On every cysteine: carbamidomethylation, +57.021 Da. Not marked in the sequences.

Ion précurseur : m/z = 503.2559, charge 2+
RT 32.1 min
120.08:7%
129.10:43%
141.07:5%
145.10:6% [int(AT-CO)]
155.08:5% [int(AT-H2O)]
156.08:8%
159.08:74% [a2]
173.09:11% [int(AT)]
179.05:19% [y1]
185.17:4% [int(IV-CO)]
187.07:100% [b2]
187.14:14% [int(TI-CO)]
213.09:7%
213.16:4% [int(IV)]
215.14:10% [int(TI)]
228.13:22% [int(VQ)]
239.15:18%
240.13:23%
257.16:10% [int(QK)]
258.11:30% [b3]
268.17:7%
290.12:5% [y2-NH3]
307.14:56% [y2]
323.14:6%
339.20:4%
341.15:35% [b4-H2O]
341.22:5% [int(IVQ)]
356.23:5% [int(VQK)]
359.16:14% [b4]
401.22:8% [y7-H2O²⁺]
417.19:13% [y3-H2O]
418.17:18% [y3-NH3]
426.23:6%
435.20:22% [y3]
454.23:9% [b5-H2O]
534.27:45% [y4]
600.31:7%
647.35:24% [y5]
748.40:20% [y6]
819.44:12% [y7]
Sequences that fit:
1) DAATIVQKC (99%)
Mods: only the fixed ones | Chemical formula: C41H72N12O15S | Theoretical neutral mass: 1004.4961 Da | Explained intensity: 81% | Bonds covered: 7 of 8 | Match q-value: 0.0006 | Neutral mass: 1004.497 Da | Peptide ends: one end was not made by the enzyme

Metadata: The protease here was Asp-N. For these measurements the instrument was Orbitrap Exploris 480 and fragmentation was done by HCD.